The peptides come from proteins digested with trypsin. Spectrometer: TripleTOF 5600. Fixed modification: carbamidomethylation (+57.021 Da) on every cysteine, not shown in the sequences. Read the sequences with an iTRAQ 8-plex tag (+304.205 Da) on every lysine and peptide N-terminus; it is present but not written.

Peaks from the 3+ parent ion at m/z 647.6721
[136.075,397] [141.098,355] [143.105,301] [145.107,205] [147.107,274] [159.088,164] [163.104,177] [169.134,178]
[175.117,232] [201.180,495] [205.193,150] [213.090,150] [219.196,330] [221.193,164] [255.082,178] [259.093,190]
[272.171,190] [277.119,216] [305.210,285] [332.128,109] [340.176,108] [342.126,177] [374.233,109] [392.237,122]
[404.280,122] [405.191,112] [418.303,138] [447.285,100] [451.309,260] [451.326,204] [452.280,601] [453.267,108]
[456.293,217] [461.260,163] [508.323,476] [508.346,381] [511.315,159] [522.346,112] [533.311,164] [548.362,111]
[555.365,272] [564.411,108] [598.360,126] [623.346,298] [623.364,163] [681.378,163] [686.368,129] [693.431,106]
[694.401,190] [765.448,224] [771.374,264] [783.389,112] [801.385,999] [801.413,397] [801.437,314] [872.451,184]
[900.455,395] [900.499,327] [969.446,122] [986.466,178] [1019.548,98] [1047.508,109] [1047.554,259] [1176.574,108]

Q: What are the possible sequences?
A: FFSDVFEAAN(deam)GK (secure)

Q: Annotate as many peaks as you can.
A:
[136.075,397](?) [141.098,355](?) [143.105,301](?) [145.107,205](?) [147.107,274](?) [159.088,164](?) [163.104,177](?) [169.134,178](?)
[175.117,232](?) [201.180,495](?) [205.193,150](?) [213.090,150](?) [219.196,330](?) [221.193,164](?) [255.082,178](?) [259.093,190](?)
[272.171,190](?) [277.119,216](?) [305.210,285](?) [332.128,109](?) [340.176,108](?) [342.126,177](?) [374.233,109](?) [392.237,122](?)
[404.280,122](?) [405.191,112](?) [418.303,138](?) [447.285,100](?) [451.309,260](?) [451.326,204](y1) [452.280,601](b1) [453.267,108](?)
[456.293,217](?) [461.260,163](?) [508.323,476](?) [508.346,381](y2) [511.315,159](?) [522.346,112](?) [533.311,164](?) [548.362,111](?)
[555.365,272](?) [564.411,108](?) [598.360,126](?) [623.346,298](?) [623.364,163](y3) [681.378,163](?) [686.368,129](b3) [693.431,106](?)
[694.401,190](y4) [765.448,224](y5) [771.374,264](?) [783.389,112](b4-H2O) [801.385,999](?) [801.413,397](b4) [801.437,314](?) [872.451,184](?)
[900.455,395](?) [900.499,327](?) [969.446,122](?) [986.466,178](?) [1019.548,98](a6) [1047.508,109](?) [1047.554,259](b6) [1176.574,108](b7)

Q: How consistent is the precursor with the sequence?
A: Expected m/z 647.6786; deviation -10.1 ppm.

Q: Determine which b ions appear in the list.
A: b1, b3, b4, b6 and b7.